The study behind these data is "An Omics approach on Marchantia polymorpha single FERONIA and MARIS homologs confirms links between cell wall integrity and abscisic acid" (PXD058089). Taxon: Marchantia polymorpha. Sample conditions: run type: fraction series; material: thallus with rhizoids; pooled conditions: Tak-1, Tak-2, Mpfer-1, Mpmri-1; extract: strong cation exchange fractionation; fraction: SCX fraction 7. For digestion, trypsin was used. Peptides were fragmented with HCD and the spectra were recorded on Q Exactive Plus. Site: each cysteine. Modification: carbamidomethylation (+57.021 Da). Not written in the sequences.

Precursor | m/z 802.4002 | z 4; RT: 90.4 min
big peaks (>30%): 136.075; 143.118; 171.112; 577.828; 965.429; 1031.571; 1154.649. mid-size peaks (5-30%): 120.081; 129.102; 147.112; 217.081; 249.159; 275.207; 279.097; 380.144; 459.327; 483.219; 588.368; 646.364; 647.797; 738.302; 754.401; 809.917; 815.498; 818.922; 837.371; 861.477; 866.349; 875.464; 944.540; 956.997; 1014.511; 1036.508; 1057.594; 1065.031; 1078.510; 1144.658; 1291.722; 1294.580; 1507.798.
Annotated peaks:
mz,ion
147.112,y1
275.207,y2
459.327,y4
588.368,y5
815.498,y7
944.540,y8
1031.571,y9
1144.658,y10
1291.722,y11
646.364,y11^2+
1507.798,y13
754.401,y13^2+
818.922,y14^2+
875.464,y15^2+
956.997,y16^2+
1014.511,y17^2+
1065.031,y18^2+
1036.508,y27^3+
171.112,b2
738.302,b7
837.371,b8
965.429,b9
483.219,b9^2+
1078.510,b10
1294.580,b12
647.797,b12^2+
129.102,y1-H2O
809.917,y14-H2O^2+
143.118,a2
217.081,int TD
279.097,int DY
380.144,int TDY
120.081,imm. F
136.075,imm. Y
Possible identities:
1. VAEDAHDVQLTDYIESEFLSEQVEAIKK: 99%
PTMs: none
Elemental formula: C141H220N34O51
Theoretical neutral mass: 3205.5667 Da
Error: +1.6 ppm
Matched intensity: 77%
Organism: Marchantia polymorpha
Observed mass: 3205.572 Da
Stretches of unproven order: E3-D7, S16-E17, Q22-V23, A25-I26